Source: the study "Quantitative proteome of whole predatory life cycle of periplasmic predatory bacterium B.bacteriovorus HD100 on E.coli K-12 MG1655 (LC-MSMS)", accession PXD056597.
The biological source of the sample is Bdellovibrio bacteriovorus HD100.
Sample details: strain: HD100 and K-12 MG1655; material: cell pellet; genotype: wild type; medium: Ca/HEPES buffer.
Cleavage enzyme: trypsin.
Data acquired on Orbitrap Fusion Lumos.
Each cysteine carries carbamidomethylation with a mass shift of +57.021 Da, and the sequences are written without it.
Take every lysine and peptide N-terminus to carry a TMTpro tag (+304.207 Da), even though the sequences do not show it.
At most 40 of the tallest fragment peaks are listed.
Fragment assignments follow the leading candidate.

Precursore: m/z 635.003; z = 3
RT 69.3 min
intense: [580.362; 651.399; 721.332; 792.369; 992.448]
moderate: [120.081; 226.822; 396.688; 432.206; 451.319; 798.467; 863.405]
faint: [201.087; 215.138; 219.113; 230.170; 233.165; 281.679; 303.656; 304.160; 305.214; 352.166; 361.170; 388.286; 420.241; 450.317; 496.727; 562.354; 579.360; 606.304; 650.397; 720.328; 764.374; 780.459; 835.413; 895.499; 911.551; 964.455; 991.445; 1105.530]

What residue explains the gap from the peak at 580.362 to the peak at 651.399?
A gap of 71.037 fits alanine (A), residue mass 71.037.

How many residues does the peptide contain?
Its length is 12 residues.

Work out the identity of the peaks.
120.081 -> imm. F; 201.087 -> int AE; 219.113 -> int FA; 281.679 -> y2-H2O^2; 305.214 -> cleaved tag; 420.241 -> b1; 451.319 -> y1; 562.354 -> y2-H2O; 580.362 -> y2; 606.304 -> b3; 651.399 -> y3; 721.332 -> b4; 764.374 -> a5; 780.459 -> y4-H2O; 792.369 -> b5; 798.467 -> y4; 835.413 -> a6; 863.405 -> b6; 911.551 -> y5; 964.455 -> a7; 992.448 -> b7; 1105.530 -> b8

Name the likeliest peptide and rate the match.
DGEDAAEIFAEK - 0.99

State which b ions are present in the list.
b1, b3, b4, b5, b6, b7 and b8.

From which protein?
Nucleotide-utilizing enzyme (cinA, Q6MNP3), residues 133 to 144.

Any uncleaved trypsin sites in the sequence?
The peptide contains none.

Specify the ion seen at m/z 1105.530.
m/z 1105.530 is labelled b8, which refers to the first 8 residues (DGEDAAEI), charge 1+.